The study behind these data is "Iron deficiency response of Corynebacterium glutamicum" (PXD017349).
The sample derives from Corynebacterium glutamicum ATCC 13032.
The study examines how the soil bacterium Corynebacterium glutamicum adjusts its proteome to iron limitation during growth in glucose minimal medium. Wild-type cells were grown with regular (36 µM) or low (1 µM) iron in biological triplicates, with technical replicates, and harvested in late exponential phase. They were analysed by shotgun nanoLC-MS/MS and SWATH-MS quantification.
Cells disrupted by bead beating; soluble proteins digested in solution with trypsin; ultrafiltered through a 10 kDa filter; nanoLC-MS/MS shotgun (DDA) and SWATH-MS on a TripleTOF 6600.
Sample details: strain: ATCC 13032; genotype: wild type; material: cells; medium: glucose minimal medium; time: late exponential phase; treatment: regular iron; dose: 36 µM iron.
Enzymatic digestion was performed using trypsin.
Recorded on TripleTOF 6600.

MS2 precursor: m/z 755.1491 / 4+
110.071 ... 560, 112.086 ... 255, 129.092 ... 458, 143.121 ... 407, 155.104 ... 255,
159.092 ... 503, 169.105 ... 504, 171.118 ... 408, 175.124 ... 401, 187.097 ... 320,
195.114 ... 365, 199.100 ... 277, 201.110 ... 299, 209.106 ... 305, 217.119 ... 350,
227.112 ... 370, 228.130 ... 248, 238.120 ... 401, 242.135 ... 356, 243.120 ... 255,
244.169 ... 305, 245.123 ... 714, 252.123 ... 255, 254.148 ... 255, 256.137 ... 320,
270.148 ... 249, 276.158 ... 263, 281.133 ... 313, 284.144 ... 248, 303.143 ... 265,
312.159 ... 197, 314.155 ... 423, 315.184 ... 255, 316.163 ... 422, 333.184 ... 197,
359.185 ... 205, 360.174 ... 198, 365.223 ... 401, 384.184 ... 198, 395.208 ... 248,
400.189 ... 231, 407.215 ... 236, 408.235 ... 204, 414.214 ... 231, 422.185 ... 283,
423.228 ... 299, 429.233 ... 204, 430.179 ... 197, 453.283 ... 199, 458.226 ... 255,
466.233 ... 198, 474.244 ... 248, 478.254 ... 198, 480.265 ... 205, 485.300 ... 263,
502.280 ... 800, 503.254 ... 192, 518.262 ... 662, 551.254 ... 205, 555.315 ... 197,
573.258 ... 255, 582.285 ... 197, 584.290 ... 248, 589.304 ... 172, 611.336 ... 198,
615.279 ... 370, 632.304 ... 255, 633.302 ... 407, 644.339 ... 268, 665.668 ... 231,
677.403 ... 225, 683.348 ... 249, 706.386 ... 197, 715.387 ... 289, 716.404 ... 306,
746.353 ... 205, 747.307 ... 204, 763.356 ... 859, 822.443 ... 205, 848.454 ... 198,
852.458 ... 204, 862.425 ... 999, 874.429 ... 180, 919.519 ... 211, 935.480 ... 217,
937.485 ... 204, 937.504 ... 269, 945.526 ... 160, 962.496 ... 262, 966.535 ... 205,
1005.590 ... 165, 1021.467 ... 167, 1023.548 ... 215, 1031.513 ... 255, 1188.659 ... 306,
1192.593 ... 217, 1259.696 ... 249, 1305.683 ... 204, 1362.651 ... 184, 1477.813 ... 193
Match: AVATEGLEGIVHAGGIPGTVGGLVVMNGGTQR (low, 60%)
Observed mass: 3016.567 Da
Peak labels: {"110.071": "imm. H", "112.086": "imm. R-NH3", "518.262": "y5", "589.304": "b12(2+)", "615.279": "y6-NH3", "632.304": "y6", "644.339": "y13(2+)", "763.356": "y7", "848.454": "y18-NH3(2+)", "862.425": "y8", "1305.683": "b14"}